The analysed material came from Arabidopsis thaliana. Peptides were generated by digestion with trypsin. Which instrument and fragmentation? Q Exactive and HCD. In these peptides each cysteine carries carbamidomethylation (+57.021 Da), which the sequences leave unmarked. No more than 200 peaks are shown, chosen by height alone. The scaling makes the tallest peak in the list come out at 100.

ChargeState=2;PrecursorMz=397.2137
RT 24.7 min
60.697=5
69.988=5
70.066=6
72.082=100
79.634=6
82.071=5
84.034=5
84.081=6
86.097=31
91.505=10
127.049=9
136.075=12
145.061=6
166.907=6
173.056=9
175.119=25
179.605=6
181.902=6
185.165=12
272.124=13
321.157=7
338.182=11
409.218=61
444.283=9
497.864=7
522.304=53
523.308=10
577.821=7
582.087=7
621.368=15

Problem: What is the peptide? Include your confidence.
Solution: GDVIAYR (prob. 99%)

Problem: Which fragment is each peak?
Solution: 175.12 is y1, 338.18 is y2, 409.22 is y3, 522.30 is y4, 621.37 is y5, 173.06 is b2, 272.12 is b3, 321.16 is y2-NH3, 145.06 is a2, 72.08 is Imm-V, 86.10 is Imm-L/I, 136.08 is Imm-Y, 523.31 is y4 13C

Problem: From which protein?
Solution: Coilin (COIL, Q8RWK8), residues 423 to 429.